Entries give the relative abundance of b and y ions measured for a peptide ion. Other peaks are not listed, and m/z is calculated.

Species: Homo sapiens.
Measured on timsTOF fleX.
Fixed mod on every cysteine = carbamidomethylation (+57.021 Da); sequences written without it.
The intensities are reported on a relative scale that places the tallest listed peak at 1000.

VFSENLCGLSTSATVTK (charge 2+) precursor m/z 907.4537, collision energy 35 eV
'448.277' '311' y4 | '606.346' '736' y6 | '690.346' '85' b6 | '707.393' '821' y7
'794.425' '396' y8 | '964.531' '1000' y10 | '1124.562' '179' y11

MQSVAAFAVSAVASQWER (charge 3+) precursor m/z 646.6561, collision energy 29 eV
'353.169' '700' y5²⁺ | '618.299' '757' y4 | '705.331' '915' y5 | '735.349' '371' b7
'776.369' '814' y6 | '806.387' '414' b8 | '875.437' '543' y7 | '946.474' '1000' y8

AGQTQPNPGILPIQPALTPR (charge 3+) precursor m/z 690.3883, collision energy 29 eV
'327.700' '541' y6²⁺ | '373.219' '315' y3 | '486.303' '522' y4 | '496.798' '1000' y9²⁺
'654.393' '585' y6 | '792.467' '721' y15²⁺ | '851.401' '487' b9 | '856.496' '748' y16²⁺
'895.536' '522' y8 | '964.485' '541' b10 | '992.589' '595' y9 | '1077.569' '522' b11
'1105.673' '432' y10

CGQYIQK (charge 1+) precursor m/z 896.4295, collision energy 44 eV
'275.171' '510' y2 | '346.118' '510' b3 | '388.255' '755' y3 | '509.181' '549' b4
'551.319' '765' y4 | '622.265' '1000' b5 | '679.377' '451' y5 | '736.399' '520' y6
'750.324' '627' b6

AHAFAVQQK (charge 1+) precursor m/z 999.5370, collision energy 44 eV
'280.140' '273' b3 | '498.246' '1000' b5 | '502.298' '935' y4 | '573.336' '532' y5
'597.314' '714' b6 | '720.404' '909' y6 | '725.373' '766' b7 | '791.441' '909' y7
'853.432' '597' b8

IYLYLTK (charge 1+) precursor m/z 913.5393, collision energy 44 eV
'277.155' '317' b2 | '361.245' '866' y3 | '390.239' '659' b3 | '524.308' '1000' y4
'553.302' '622' b4 | '637.392' '402' y5 | '666.386' '476' b5 | '767.434' '646' b6

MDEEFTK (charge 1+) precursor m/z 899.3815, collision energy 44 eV
'376.117' '723' b3 | '395.229' '639' y3 | '505.160' '855' b4 | '524.271' '120' y4
'652.228' '868' b5 | '653.314' '879' y5 | '753.276' '1000' b6 | '768.341' '301' y6